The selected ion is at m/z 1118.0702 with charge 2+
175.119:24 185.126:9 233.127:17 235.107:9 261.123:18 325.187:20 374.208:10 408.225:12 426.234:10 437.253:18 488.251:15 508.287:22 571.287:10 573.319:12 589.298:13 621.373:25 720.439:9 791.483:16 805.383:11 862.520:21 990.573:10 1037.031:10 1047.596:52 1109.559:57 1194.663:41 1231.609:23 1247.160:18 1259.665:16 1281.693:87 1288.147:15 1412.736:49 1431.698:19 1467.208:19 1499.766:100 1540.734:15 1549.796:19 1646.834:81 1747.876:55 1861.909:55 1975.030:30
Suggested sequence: YPLNTFSMSFGQAAVLAYVR, probability 99%
Mods: none | Elemental formula: C104H155N25O28S | Intensity explained: 83% | Cleavages seen: 17 of 19 | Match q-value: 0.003 | Precursor neutral mass: 2234.126 Da
Explained peaks:
| m/z | ion |
|---|---|
| 175.119 | y1+ |
| 185.126 | internal LA |
| 233.127 | a2+ |
| 235.107 | internal FS |
| 261.123 | b2+ |
| 325.187 | internal PLN |
| 374.208 | b3+ |
| 426.234 | internal PLNT |
| 437.253 | y3+ |
| 488.251 | b4+ |
| 508.287 | y4+ |
| 571.287 | b5-H2O+ |
| 589.298 | b5+ |
| 621.373 | y5+ |
| 720.439 | y6+ |
| 791.483 | y7+ |
| 805.383 | b7-H2O+ |
| 862.520 | y8+ |
| 990.573 | y9+ |
| 1047.596 | y10+ |
| 1109.559 | p-NH3++ |
| 1194.663 | y11+ |
| 1281.693 | y12+ |
| 1412.736 | y13+ |
| 1499.766 | y14+ |
| 1646.834 | y15+ |
| 1747.876 | y16+ |
| 1861.909 | y17+ |
| 1975.030 | y18+ |

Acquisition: Material from Arabidopsis thaliana was analysed. Peptides were produced with trypsin as the protease. The measurements were made on Q Exactive.